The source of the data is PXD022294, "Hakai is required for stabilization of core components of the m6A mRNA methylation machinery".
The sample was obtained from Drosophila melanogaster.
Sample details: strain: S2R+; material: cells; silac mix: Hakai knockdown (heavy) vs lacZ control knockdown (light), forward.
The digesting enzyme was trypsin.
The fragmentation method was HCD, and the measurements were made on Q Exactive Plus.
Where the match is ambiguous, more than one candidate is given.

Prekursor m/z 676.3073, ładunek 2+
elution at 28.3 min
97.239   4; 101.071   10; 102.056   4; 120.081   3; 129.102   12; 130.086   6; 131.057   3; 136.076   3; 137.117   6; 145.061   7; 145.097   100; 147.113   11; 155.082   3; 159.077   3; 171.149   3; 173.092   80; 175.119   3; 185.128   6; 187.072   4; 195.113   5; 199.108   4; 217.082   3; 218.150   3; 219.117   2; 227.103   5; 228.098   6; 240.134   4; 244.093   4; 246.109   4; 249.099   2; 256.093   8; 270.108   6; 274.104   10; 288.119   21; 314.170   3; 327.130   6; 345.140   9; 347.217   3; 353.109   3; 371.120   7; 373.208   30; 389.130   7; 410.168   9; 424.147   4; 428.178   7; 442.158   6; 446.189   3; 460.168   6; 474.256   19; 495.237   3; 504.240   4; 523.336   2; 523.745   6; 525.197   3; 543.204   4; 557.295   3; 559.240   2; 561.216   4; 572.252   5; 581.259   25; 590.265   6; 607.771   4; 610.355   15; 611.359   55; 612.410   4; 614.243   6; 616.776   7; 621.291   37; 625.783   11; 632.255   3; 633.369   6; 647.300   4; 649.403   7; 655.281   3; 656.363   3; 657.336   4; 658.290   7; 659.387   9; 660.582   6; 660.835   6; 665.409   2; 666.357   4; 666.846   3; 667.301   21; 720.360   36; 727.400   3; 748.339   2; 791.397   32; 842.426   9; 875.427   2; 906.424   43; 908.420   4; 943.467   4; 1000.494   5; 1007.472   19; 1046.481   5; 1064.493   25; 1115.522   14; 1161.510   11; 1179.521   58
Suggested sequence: TAN[+0.9840]GTDAVM[+15.9949]TPEK
Confidence: confident, 99%
Elemental formula: C54H90N14O24S
Monoisotopic mass: 1350.5973 Da
Matched intensity: 73%
Bonds covered: 11 of 12
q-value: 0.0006
Measured neutral mass: 1350.600 Da
Residues the ladder does not order: P11-E12
What each peak is: 145.097 -> a2 | 173.092 -> b2 | 1179.521 -> y11 | 906.424 -> y8 | 621.291 -> y5 | 720.360 -> y6 | 791.397 -> y7 | 373.208 -> y3 | 581.259 -> y11-H2O++ | 1064.493 -> y10 | 667.301 -> prec-H2O++ | 288.119 -> b3 | 474.256 -> y4 | 1007.472 -> y9 | 1115.522 -> y11-CH4SO | 129.102 -> y1-H2O | 147.113 -> y1 | 625.783 -> y12++ | 1161.510 -> y11-H2O | 274.104 -> int(N[+0.9840]GT) | 842.426 -> y8-CH4SO | 345.140 -> b4 | 256.093 -> int(N[+0.9840]GT-H2O) | 389.130 -> int(N[+0.9840]GTD) | 616.776 -> y12-H2O++ | 428.178 -> b5-H2O | 523.745 -> y10-H2O++ | 130.086 -> y1-NH3 | 590.265 -> y11++ | 327.130 -> b4-H2O | 270.108 -> b3-H2O | 614.243 -> b7-H2O | 1000.494 -> y10-CH4SO | 1046.481 -> y10-H2O | 227.103 -> int(PE) | 561.216 -> b6 | 543.204 -> b6-H2O | 199.108 -> int(TP) | 187.072 -> int(AN[+0.9840]) | 244.093 -> int(AN[+0.9840]G) | 102.056 -> immonium E | 504.240 -> y9++ | 155.082 -> b2-H2O | 632.255 -> b7 | 446.189 -> b5 | 159.077 -> int(GT) | 656.363 -> y6-CH4SO | 495.237 -> y9-H2O++ | 217.082 -> int(TD) | 557.295 -> y5-CH4SO | 727.400 -> y7-CH4SO